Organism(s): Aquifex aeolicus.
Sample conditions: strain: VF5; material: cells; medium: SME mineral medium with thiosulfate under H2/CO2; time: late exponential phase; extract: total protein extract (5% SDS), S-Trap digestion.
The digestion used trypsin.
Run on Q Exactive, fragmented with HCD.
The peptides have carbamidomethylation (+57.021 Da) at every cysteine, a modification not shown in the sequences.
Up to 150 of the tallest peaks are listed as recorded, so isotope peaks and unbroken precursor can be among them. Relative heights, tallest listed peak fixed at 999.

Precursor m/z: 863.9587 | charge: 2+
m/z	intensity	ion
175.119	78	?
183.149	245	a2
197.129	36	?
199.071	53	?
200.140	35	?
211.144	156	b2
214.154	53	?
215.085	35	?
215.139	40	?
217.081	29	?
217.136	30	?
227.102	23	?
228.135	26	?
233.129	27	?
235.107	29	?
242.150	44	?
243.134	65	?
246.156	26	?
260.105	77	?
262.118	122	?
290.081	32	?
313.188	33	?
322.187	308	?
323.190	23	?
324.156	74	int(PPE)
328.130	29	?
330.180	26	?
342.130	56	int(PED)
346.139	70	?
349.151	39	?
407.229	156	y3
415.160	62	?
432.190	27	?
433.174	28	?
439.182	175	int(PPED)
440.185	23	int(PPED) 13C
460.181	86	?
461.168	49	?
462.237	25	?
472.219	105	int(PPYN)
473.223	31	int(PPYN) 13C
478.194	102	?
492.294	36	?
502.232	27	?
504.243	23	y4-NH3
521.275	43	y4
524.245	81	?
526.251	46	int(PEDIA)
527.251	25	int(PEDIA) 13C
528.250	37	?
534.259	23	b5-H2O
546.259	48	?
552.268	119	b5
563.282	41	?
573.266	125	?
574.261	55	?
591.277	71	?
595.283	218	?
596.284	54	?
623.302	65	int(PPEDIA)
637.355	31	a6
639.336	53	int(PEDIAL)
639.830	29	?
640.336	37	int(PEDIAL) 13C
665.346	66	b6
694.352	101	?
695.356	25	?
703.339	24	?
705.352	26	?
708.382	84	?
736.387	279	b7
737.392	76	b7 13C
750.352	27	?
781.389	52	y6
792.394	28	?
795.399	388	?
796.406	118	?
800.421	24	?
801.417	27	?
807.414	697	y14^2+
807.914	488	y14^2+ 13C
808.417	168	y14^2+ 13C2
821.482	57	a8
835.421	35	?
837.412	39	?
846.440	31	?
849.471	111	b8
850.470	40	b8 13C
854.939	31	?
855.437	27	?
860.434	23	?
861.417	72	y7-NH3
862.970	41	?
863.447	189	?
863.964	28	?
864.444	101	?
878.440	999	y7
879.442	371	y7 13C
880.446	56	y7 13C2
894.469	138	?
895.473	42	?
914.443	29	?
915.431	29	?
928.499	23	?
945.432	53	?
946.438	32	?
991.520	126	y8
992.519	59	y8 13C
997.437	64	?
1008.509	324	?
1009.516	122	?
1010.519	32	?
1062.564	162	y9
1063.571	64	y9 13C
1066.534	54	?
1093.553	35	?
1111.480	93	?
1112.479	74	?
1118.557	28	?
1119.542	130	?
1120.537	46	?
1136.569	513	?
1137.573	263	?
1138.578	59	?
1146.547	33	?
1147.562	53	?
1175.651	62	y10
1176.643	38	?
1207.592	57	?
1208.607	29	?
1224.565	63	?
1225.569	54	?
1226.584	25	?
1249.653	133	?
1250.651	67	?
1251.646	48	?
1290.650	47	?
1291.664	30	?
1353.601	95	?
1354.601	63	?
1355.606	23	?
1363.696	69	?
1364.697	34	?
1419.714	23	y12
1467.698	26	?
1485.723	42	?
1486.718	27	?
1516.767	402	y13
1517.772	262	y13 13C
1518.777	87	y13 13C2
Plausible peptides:
1. LPPEDIALPPYNPYK (99%)
Precursor mass error: +2.9 ppm; Backbone bonds with an ion: 10 of 14; Source protein: Ferredoxin oxidoreductase alpha subunit (forA1, O67254); Position in protein: 209-223; Organism: Aquifex aeolicus; Peptide ends: one end was not made by the enzyme; Order taken from the database: E4-D5, P10-Y11, P13-K15